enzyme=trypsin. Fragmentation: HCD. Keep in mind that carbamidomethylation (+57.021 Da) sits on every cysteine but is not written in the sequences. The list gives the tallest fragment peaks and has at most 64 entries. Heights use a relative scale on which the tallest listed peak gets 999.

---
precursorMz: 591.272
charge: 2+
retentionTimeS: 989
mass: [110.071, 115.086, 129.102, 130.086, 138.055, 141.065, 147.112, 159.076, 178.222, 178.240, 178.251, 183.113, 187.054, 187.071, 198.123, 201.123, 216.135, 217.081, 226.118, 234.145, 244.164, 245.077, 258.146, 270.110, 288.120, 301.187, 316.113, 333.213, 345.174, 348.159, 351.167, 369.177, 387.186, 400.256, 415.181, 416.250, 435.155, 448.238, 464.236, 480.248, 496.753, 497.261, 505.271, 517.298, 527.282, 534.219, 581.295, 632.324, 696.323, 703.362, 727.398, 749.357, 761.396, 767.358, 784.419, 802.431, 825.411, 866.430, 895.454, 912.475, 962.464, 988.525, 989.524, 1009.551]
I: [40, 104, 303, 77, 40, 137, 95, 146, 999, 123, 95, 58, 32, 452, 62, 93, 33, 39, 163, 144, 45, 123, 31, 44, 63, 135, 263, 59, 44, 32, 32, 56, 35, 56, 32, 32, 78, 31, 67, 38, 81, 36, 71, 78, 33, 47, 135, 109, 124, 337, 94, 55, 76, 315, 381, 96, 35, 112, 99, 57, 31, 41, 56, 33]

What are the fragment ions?
147.112 -> y1, 234.145 -> y2, 333.213 -> y3, 480.248 -> y4, 581.295 -> y5, 696.323 -> y6, 767.358 -> y7, 866.430 -> y8, 187.071 -> b2, 316.113 -> b3, 415.181 -> b4, 129.102 -> y1-H2O, 130.086 -> y1-NH3, 216.135 -> y2-H2O, 416.250 -> y4-CH4SO, 517.298 -> y5-CH4SO, 632.324 -> y6-CH4SO, 703.362 -> y7-CH4SO, 802.431 -> y8-CH4SO, 159.076 -> a2, 288.120 -> a3, 387.186 -> a4, 348.159 -> internal-TM(ox)V, 435.155 -> internal-ADTM(ox)

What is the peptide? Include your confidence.
ADEVADTM(ox)VSK 0.99

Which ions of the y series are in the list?
y1, y2, y3, y4, y5, y6, y7 and y8.

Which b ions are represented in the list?
b2, b3 and b4.

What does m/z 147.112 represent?
It is y1 at m/z 147.112: the last residue (K), charge 1+.

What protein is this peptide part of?
At5g46840 (MZA15.26, Q9LUK6), residues 150 to 160; number of other genes with the same peptide: 3.